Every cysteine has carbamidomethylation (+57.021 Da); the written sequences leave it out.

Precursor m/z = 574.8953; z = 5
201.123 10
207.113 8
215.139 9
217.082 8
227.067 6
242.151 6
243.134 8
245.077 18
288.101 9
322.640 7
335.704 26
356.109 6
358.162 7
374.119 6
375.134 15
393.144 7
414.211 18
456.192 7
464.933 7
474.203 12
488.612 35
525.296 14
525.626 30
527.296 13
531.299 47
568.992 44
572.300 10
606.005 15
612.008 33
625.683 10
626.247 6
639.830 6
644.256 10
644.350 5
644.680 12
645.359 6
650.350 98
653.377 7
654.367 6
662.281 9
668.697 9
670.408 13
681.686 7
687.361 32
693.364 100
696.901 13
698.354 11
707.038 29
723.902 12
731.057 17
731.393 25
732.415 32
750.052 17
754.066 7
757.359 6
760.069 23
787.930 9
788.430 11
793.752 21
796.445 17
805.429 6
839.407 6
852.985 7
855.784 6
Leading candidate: SSMSVTSLEDELQASIQRTHPEIRR - near certain
Modified residues: none
Molecular formula: C118H200N38O43S
Calculated mass: 2869.4352 Da
Bond coverage: 14 of 24
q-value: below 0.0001
Source protein: Sideroflexin-1 (Sfxn1, Q99JR1)
Observed mass: 2869.440 Da
Ion assignments: y17^3 693.364 | y16^3 650.350 | y13^3 531.299 | y14^3 568.992 | y12^3 488.612 | y15^3 612.008 | y12^2 732.415 | y5^2 335.704 | y18^3 isotope 731.393 | y19^3 760.069 | y20^3 793.752 | int(ED) 245.077 | y13^2 796.445 | y18^3 731.057 | b4-H2O 375.134 | y11^2 696.901 | b5-H2O 474.203 | y12-NH3^2 723.902 | y13-NH3^2 isotope 788.430 | int(VT) 201.123 | y13-NH3^2 787.930 | int(LE-CO) 215.139 | b3-H2O 288.101 | b7-H2O 662.281 | int(ED-CO) 217.082 | int(LE) 243.134 | int(LED) 358.162 | y14^2 852.985 | y11^3 464.933 | y10^2 653.377 | b4 393.144 | int(ED-H2O) 227.067 | int(LQ) 242.151 | int(EDE) 374.119 | int(EDE-H2O) 356.109 | y22^3 855.784

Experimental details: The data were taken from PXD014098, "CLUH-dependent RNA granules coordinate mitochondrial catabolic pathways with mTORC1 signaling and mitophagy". Species sampled: Mus musculus. Digestion: trypsin. How were the spectra acquired? On Q Exactive, using HCD.